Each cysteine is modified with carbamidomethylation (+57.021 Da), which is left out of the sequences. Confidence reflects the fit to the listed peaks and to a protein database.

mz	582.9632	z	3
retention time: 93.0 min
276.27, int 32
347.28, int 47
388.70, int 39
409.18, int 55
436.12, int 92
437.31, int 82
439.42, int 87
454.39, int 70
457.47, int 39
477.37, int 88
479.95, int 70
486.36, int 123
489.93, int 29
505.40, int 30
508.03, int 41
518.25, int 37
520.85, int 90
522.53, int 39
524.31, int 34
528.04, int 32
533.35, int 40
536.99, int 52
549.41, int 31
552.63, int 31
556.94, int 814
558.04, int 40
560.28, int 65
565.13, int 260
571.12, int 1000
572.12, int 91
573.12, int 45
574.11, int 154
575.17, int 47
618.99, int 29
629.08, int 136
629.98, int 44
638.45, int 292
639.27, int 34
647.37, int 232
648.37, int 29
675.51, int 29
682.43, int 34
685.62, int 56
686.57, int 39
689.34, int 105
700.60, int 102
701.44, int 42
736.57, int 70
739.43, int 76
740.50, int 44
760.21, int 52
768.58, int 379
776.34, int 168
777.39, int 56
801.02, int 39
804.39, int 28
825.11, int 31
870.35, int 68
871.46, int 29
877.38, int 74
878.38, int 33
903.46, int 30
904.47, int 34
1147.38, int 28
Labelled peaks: 347.28: y(3) +AEK, 560.28: y(5) +NV, 689.34: y(6) +E, 776.34: y(7) +S, 388.70: y(7)++, 877.38: y(8) +T, 439.42: y(8)++, 647.37: y(12)++, 454.39: b(4), 682.43: b(6) +PM, 739.43: b(7) +G, 870.35: b(8) +M, 486.36: b(9)++ +T, 700.60: b(13)++, 638.45: y(12)-H2O++, 477.37: b(9)-H2O++, 520.85: b(10)-H2O++, 436.12: b(8)++ or b(4)-H2O, 740.50: b(7) iso1, 777.39: y(7) iso1, 871.46: b(8) iso1, 878.38: y(8) iso1
Assignment: QVLIPMGMTSENVAEK
Estimated probability: 0.99
Alternatives: -
Modifications: none; Chemical formula: C74H127N19O25S2; Theoretical neutral mass: 1745.8692 Da; Precursor mass error: -0.8 ppm; Share of listed intensity explained: 32%; Cleavages seen: 8 of 15; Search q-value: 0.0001; Observed mass: 1745.868 Da

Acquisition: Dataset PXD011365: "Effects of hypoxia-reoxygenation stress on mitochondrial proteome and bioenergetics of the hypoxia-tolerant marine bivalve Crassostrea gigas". Source species: Magallana gigas. Sample details: material: gill mitochondria; extract: phosphoprotein-enriched mitochondrial proteins. enzyme=trypsin. Which fragmentation method? CID. Low-resolution MS/MS; allow 0.5 m/z on fragment masses.